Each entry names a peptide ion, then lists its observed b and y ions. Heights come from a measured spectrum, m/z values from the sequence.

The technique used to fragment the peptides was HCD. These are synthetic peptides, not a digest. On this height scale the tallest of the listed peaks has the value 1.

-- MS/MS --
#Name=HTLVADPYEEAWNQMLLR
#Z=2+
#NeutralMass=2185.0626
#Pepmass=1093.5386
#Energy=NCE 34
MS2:
175.119 (rel. int. 1.000) <y1+>
239.114 (rel. int. 0.408) <b2+>
288.203 (rel. int. 0.131) <y2+>
352.198 (rel. int. 0.175) <b3+>
451.266 (rel. int. 0.102) <b4+>
637.330 (rel. int. 0.187) <b6+>
1026.489 (rel. int. 0.648) <b9+>
1031.546 (rel. int. 0.120) <y8+>
1549.747 (rel. int. 0.694) <y12+>
1664.774 (rel. int. 0.144) <y13+>

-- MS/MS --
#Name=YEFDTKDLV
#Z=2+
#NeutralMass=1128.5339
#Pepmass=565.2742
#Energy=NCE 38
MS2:
118.086 (rel. int. 0.310) <y1+>
231.170 (rel. int. 0.060) <y2+>
293.113 (rel. int. 1.000) <b2+>
440.182 (rel. int. 0.030) <b3+>
474.292 (rel. int. 0.370) <y4+>
555.209 (rel. int. 0.040) <b4+>
575.340 (rel. int. 0.290) <y5+>
656.256 (rel. int. 0.040) <b5+>
690.367 (rel. int. 0.150) <y6+>
837.435 (rel. int. 0.150) <y7+>
899.378 (rel. int. 0.140) <b7+>
966.478 (rel. int. 0.030) <y8+>

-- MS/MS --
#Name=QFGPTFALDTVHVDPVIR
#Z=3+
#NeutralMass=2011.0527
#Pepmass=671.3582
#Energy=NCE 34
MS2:
175.119 (rel. int. 0.771) <y1+>
276.134 (rel. int. 0.046) <b2+>
288.203 (rel. int. 0.036) <y2+>
333.156 (rel. int. 0.040) <b3+>
418.243 (rel. int. 0.152) <y7++>
484.324 (rel. int. 1.000) <y4+>
575.814 (rel. int. 0.041) <y10++>
599.351 (rel. int. 0.146) <y5+>
632.356 (rel. int. 0.060) <y11++>
667.875 (rel. int. 0.045) <y12++>
698.420 (rel. int. 0.150) <y6+>
741.409 (rel. int. 0.064) <y13++>
791.933 (rel. int. 0.062) <y14++>
835.478 (rel. int. 0.366) <y7+>
840.459 (rel. int. 0.037) <y15++>
862.446 (rel. int. 0.049) <b8+>
934.547 (rel. int. 0.057) <y8+>
1035.595 (rel. int. 0.089) <y9+>
1150.621 (rel. int. 0.139) <y10+>
1263.706 (rel. int. 0.069) <y11+>
1334.743 (rel. int. 0.057) <y12+>

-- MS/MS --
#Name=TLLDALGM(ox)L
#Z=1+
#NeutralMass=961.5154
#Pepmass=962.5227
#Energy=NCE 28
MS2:
215.139 (rel. int. 0.258) <b2+>
279.137 (rel. int. 0.320) <y2+>
328.223 (rel. int. 0.103) <b3+>
336.159 (rel. int. 0.454) <y3+>
443.250 (rel. int. 0.278) <b4+>
449.243 (rel. int. 0.536) <y4+>
514.287 (rel. int. 1.000) <b5+>
520.280 (rel. int. 0.299) <y5+>
627.371 (rel. int. 0.464) <b6+>
635.307 (rel. int. 0.196) <y6+>
684.393 (rel. int. 0.433) <b7+>
748.391 (rel. int. 0.206) <y7+>
831.428 (rel. int. 0.258) <b8+>

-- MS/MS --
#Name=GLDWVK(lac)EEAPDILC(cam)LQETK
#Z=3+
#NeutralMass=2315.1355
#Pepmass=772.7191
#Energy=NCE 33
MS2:
147.113 (rel. int. 0.343) <y1+>
171.113 (rel. int. 0.327) <b2+>
248.160 (rel. int. 0.483) <y2+>
286.140 (rel. int. 0.524) <b3+>
377.203 (rel. int. 0.444) <y3+>
472.219 (rel. int. 0.285) <b4+>
505.262 (rel. int. 0.558) <y4+>
571.287 (rel. int. 0.438) <b5+>
599.293 (rel. int. 0.149) <b10++>
618.346 (rel. int. 1.000) <y5+>
771.404 (rel. int. 0.256) <b6+>
900.446 (rel. int. 0.209) <b7+>
1029.489 (rel. int. 0.251) <b8+>
1100.526 (rel. int. 0.496) <b9+>
1130.064 (rel. int. 0.291) <y18++>
1312.606 (rel. int. 0.131) <b11+>
1425.690 (rel. int. 0.079) <b12+>

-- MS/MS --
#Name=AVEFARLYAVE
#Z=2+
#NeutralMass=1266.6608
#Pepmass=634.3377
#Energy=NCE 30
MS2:
148.060 (rel. int. 0.570) <y1+>
171.113 (rel. int. 0.410) <b2+>
247.129 (rel. int. 0.340) <y2+>
300.155 (rel. int. 0.100) <b3+>
318.166 (rel. int. 0.040) <y3+>
475.758 (rel. int. 0.060) <b8++>
511.277 (rel. int. 0.070) <b9++>
674.362 (rel. int. 0.090) <b6+>
750.414 (rel. int. 0.060) <y6+>
787.446 (rel. int. 1.000) <b7+>
821.452 (rel. int. 0.160) <y7+>
950.509 (rel. int. 0.350) <b8+>
968.520 (rel. int. 0.270) <y8+>
1021.547 (rel. int. 0.870) <b9+>
1097.563 (rel. int. 0.480) <y9+>
1120.615 (rel. int. 0.250) <b10+>

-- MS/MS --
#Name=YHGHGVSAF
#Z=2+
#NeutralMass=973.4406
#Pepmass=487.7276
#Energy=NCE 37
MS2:
166.086 (rel. int. 1.000) <y1+>
237.123 (rel. int. 0.190) <y2+>
248.109 (rel. int. 0.090) <b4++>
276.619 (rel. int. 0.200) <b5++>
301.130 (rel. int. 0.330) <b2+>
324.155 (rel. int. 0.040) <y3+>
326.154 (rel. int. 0.140) <b6++>
358.151 (rel. int. 0.110) <b3+>
369.670 (rel. int. 0.190) <b7++>
405.188 (rel. int. 0.020) <b8++>
406.196 (rel. int. 0.020) <y8++>
495.210 (rel. int. 0.090) <b4+>
552.231 (rel. int. 0.330) <b5+>
651.300 (rel. int. 0.140) <b6+>
674.326 (rel. int. 0.020) <y7+>
738.332 (rel. int. 0.060) <b7+>
809.369 (rel. int. 0.030) <b8+>
811.385 (rel. int. 0.020) <y8+>

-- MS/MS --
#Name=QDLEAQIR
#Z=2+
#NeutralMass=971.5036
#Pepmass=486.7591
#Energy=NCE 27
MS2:
175.119 (rel. int. 0.180) <y1+>
244.093 (rel. int. 0.200) <b2+>
288.203 (rel. int. 0.180) <y2+>
357.177 (rel. int. 0.070) <b3+>
365.216 (rel. int. 0.060) <y6++>
416.262 (rel. int. 0.270) <y3+>
486.219 (rel. int. 0.020) <b4+>
487.299 (rel. int. 1.000) <y4+>
616.341 (rel. int. 0.540) <y5+>
729.425 (rel. int. 0.300) <y6+>
844.452 (rel. int. 0.110) <y7+>

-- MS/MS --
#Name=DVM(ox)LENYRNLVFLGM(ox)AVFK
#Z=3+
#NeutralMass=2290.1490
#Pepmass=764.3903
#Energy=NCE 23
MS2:
147.113 (rel. int. 0.030) <y1+>
215.103 (rel. int. 0.080) <b2+>
294.181 (rel. int. 0.090) <y2+>
362.138 (rel. int. 0.230) <b3+>
391.217 (rel. int. 0.040) <y7++>
393.250 (rel. int. 0.020) <y3+>
464.287 (rel. int. 0.020) <y4+>
464.752 (rel. int. 0.170) <y8++>
475.222 (rel. int. 0.070) <b4+>
514.286 (rel. int. 0.040) <y9++>
519.240 (rel. int. 0.030) <b8++>
576.261 (rel. int. 0.280) <b9++>
611.322 (rel. int. 0.050) <y5+>
632.803 (rel. int. 0.890) <b10++>
668.344 (rel. int. 0.780) <y6+>
682.337 (rel. int. 0.490) <b11++>
705.900 (rel. int. 0.060) <y12++>
718.308 (rel. int. 0.010) <b6+>
755.872 (rel. int. 0.270) <b12++>
781.428 (rel. int. 0.310) <y7+>
787.432 (rel. int. 0.060) <y13++>
812.414 (rel. int. 0.120) <b13++>
840.924 (rel. int. 0.020) <b14++>
844.453 (rel. int. 0.130) <y14++>
881.371 (rel. int. 0.020) <b7+>
908.974 (rel. int. 0.240) <y15++>
914.442 (rel. int. 0.030) <b15++>
928.496 (rel. int. 1.000) <y8+>
949.961 (rel. int. 0.030) <b16++>
965.516 (rel. int. 0.290) <y16++>
999.495 (rel. int. 0.030) <b17++>
1027.564 (rel. int. 0.210) <y9+>
1037.472 (rel. int. 0.020) <b8+>
1039.034 (rel. int. 0.240) <y17++>
1073.029 (rel. int. 0.020) <b18++>
1151.515 (rel. int. 0.090) <b9+>
1264.599 (rel. int. 0.140) <b10+>
1363.667 (rel. int. 0.130) <b11+>
1510.736 (rel. int. 0.020) <b12+>

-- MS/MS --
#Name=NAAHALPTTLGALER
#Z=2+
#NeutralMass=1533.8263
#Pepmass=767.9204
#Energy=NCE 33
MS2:
175.119 (rel. int. 0.078) <y1+>
186.087 (rel. int. 0.072) <b2+>
257.124 (rel. int. 0.037) <b3+>
394.183 (rel. int. 0.190) <b4+>
465.220 (rel. int. 0.363) <b5+>
479.272 (rel. int. 0.007) <y9++>
488.283 (rel. int. 0.010) <y4+>
545.304 (rel. int. 0.030) <y5+>
578.305 (rel. int. 0.157) <b6+>
639.862 (rel. int. 0.082) <y12++>
658.388 (rel. int. 0.016) <y6+>
675.380 (rel. int. 0.021) <y13++>
860.484 (rel. int. 0.035) <y8+>
957.536 (rel. int. 1.000) <y9+>
1047.558 (rel. int. 0.006) <b11+>
1070.620 (rel. int. 0.362) <y10+>
1141.658 (rel. int. 0.413) <y11+>
1278.716 (rel. int. 0.119) <y12+>
1349.754 (rel. int. 0.020) <y13+>

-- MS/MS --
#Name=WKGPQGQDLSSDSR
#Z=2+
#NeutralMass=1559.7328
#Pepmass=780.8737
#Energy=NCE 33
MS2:
175.119 (rel. int. 0.050) <y1+>
262.151 (rel. int. 0.530) <y2+>
315.182 (rel. int. 0.150) <b2+>
372.203 (rel. int. 0.080) <b3+>
377.178 (rel. int. 0.020) <y3+>
464.210 (rel. int. 0.050) <y4+>
551.242 (rel. int. 0.100) <y5+>
595.276 (rel. int. 0.150) <y11++>
597.314 (rel. int. 0.020) <b5+>
623.787 (rel. int. 0.160) <y12++>
664.326 (rel. int. 0.200) <y6+>
687.834 (rel. int. 0.360) <y13++>
779.353 (rel. int. 0.130) <y7+>
782.394 (rel. int. 0.020) <b7+>
897.421 (rel. int. 0.030) <b8+>
907.412 (rel. int. 0.050) <y8+>
964.433 (rel. int. 0.290) <y9+>
1092.492 (rel. int. 0.050) <y10+>
1189.544 (rel. int. 0.230) <y11+>
1246.566 (rel. int. 1.000) <y12+>
1299.596 (rel. int. 0.090) <b12+>
1374.661 (rel. int. 0.020) <y13+>

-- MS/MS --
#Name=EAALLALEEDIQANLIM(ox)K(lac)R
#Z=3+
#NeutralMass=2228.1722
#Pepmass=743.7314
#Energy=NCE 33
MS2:
175.119 (rel. int. 0.861) <y1+>
201.087 (rel. int. 0.547) <b2+>
272.124 (rel. int. 0.956) <b3+>
375.235 (rel. int. 0.440) <y2+>
385.208 (rel. int. 0.299) <b4+>
498.292 (rel. int. 0.300) <b5+>
522.270 (rel. int. 1.000) <y3+>
569.329 (rel. int. 0.280) <b6+>
635.354 (rel. int. 0.949) <y4+>
748.439 (rel. int. 0.325) <y5+>
862.482 (rel. int. 0.711) <y6+>
933.519 (rel. int. 0.931) <y7+>
1061.577 (rel. int. 0.786) <y8+>
1289.688 (rel. int. 0.285) <y10+>

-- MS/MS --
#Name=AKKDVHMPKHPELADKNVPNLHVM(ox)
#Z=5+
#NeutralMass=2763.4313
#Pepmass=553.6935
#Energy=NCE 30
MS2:
166.053 (rel. int. 0.480) <y1+>
200.139 (rel. int. 0.080) <b2+>
265.122 (rel. int. 0.110) <y2+>
328.234 (rel. int. 0.020) <b3+>
340.198 (rel. int. 0.150) <b6++>
363.684 (rel. int. 0.410) <y6++>
402.181 (rel. int. 0.100) <y3+>
405.718 (rel. int. 0.160) <b7++>
413.218 (rel. int. 0.030) <y7++>
443.261 (rel. int. 0.180) <b4+>
466.915 (rel. int. 0.050) <b12+++>
504.610 (rel. int. 0.020) <b13+++>
515.265 (rel. int. 0.070) <y4+>
518.292 (rel. int. 0.060) <b9++>
528.289 (rel. int. 0.070) <b14+++>
531.608 (rel. int. 0.320) <y14+++>
534.287 (rel. int. 0.040) <y9++>
566.631 (rel. int. 0.080) <b15+++>
577.294 (rel. int. 0.030) <y15+++>
586.821 (rel. int. 0.210) <b10++>
591.800 (rel. int. 0.040) <y10++>
609.330 (rel. int. 0.140) <b16+++>
627.319 (rel. int. 0.060) <y11++>
629.308 (rel. int. 0.110) <y5+>
647.344 (rel. int. 0.140) <b17+++>
652.344 (rel. int. 0.160) <y17+++>
679.389 (rel. int. 0.070) <b6+>
680.367 (rel. int. 0.060) <b18+++>
683.861 (rel. int. 0.120) <y12++>
696.024 (rel. int. 0.050) <y18+++>
699.869 (rel. int. 0.030) <b12++>
726.360 (rel. int. 1.000) <y6+>
748.382 (rel. int. 0.040) <y13++>
788.427 (rel. int. 0.060) <b21+++>
791.930 (rel. int. 0.050) <b14++>
796.909 (rel. int. 0.100) <y14++>
810.429 (rel. int. 0.080) <b7+>
825.429 (rel. int. 0.060) <y7+>
849.443 (rel. int. 0.080) <b15++>
913.491 (rel. int. 0.080) <b16++>
1035.577 (rel. int. 0.030) <b9+>